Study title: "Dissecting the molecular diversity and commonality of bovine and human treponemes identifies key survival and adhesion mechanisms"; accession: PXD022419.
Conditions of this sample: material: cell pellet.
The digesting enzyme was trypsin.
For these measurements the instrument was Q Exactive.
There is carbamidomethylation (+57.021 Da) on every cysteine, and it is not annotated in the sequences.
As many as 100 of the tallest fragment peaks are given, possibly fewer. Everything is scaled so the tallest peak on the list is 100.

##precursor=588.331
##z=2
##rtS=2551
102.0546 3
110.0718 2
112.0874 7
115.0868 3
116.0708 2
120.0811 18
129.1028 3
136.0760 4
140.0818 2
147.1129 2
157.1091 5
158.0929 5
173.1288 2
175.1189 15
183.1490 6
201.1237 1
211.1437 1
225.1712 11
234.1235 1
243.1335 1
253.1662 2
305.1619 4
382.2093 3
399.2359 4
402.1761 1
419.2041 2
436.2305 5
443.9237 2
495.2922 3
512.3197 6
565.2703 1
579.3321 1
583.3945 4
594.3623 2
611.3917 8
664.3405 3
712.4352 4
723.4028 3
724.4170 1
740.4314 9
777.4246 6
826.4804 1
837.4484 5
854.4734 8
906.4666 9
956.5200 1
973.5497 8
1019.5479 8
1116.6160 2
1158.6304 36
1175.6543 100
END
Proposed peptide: RIELVENFR
Posterior probability: 50%
Other possibilities: RIEIVENFR - 50%
The I/L forms fit the peaks equally well.
Ions assigned under the best match:
- prec, 1175.65
- F immonium, 120.08
- y1, 175.12
- b6, 740.43
- y7, 906.47
- y8, 1019.55
- b5, 611.39
- b7, 854.47
- R-NH3 immonium, 112.09
- y6, 777.42
- b4, 512.32
- y1-NH3, 158.09
- y3, 436.23
- b7-NH3, 837.45
- y1-H2O, 157.11
- b3, 399.24
- a6, 712.44
- y2-NH3, 305.16
- a5, 583.39
- y5, 664.34
- b3-NH3, 382.21
- b6-NH3, 723.40
- b4-NH3, 495.29
- E immonium, 102.05
- y3-NH3, 419.20
- b5-NH3, 594.36
- b2-NH3, 253.17
- y4, 565.27
- a7, 826.48